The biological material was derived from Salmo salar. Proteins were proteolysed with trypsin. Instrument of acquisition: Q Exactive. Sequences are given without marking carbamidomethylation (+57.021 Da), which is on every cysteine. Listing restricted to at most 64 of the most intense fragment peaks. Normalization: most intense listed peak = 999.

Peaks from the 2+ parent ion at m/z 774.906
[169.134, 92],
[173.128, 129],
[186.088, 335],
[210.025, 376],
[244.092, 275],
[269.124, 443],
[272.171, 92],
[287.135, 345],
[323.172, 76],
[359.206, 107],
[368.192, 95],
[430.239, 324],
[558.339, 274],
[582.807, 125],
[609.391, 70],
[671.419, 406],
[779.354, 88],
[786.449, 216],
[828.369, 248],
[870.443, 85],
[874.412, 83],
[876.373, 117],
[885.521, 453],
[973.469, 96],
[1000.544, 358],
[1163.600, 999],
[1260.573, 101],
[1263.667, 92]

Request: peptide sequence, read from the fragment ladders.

The precursor ion at m/z 774.906 carries charge 2+, so its neutral mass is 1547.797 Da.

y ions in order from the C-terminus, measured from water plus a proton (19.018):
y2 272.171: +253.153 = perhaps P + R (order unknown)
y3 359.206: +87.035 = S
y4 430.239: +71.033 = A
y5 558.339: +128.100 = K
y6 671.419: +113.080 = L/I
y7 786.449: +115.030 = D
y8 885.521: +99.072 = V
y9 1000.544: +115.023 = D
y10 1163.600: +163.056 = Y
Step from the final y ion to the whole peptide (MH+): 385.20 = an open gap

Here is the b series, read from the N-terminus and starting from a proton (1.007):
b2 186.088: +185.081 = perhaps A + N, or G + Q (order unknown)
b3 287.135: +101.047 = T

Across the two ladders, b 287.135 to the complement of y 1163.600: 99.08 = V

Combined: [185.081 Da]TVYDVDLKAS[253.153 Da]. These steps give only the mass of each gap. L stands for leucine or isoleucine, which have the same mass.

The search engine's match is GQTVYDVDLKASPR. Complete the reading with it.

GQ weighs 185.080, for the gap of 185.081.
PR weighs 253.154, for the gap of 253.153.
Total: 1547.794 Da calculated, 1547.797 Da from the precursor.

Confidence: 99%
What each peak is: y10 at 1163.600, y8 at 885.521, b3-H2O at 269.124, y6 at 671.419, y9 at 1000.544, b3 at 287.135, b2 at 186.088, y4 at 430.239, y5 at 558.339, y7 at 786.449, y3 at 359.206, b9-H2O at 973.469, b4-H2O at 368.192, y2 at 272.171